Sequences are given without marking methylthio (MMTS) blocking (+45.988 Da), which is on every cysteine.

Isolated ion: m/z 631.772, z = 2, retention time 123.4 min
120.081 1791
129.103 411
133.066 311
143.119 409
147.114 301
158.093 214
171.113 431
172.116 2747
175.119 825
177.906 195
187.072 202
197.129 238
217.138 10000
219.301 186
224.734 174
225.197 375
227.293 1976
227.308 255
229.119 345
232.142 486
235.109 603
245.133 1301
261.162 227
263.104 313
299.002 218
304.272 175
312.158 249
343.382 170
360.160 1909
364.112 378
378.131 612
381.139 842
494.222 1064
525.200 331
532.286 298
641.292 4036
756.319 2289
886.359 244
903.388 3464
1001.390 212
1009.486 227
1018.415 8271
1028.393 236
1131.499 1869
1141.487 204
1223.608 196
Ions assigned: [(175.119, "y1"), (232.142, "y2"), (381.139, "y3"), (494.222, "y4"), (641.292, "y5"), (756.319, "y6"), (903.388, "y7"), (1018.415, "y8"), (1131.499, "y9"), (245.133, "b2"), (360.160, "b3"), (158.093, "y1-NH3"), (364.112, "y3-NH3"), (886.359, "y7-NH3"), (1001.390, "y8-NH3"), (217.138, "a2"), (229.119, "int. LD"), (235.109, "int. DF-CO"), (261.162, "int. FL"), (263.104, "int. DF"), (378.131, "int. DFD"), (525.200, "int. DFDF"), (120.081, "Imm-F")]
Sequence: MLDFDFLCGR (99%)
Modified residues: only the fixed ones; Elemental formula: C55H83N13O15S3; Intensity explained: 80%; Backbone bonds with an ion: 9 of 9; Observed mass: 1261.529 Da; Order not fixed by the main ion series: none

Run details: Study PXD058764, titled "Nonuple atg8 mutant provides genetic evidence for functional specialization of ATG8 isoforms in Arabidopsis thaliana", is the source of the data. The sample comes from Arabidopsis thaliana. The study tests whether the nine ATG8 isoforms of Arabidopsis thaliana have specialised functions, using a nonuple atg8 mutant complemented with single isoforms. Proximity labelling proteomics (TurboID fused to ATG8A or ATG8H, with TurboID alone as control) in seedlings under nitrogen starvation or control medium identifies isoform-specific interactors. Recorded for this sample: strain: Col-0; material: seedlings, 7-day-old; extract: streptavidin pull-down of biotinylated proteins, on-bead trypsin digest. Proteins were subjected to digestion with trypsin. Mass spectrometer Orbitrap Exploris 480, fragmentation HCD.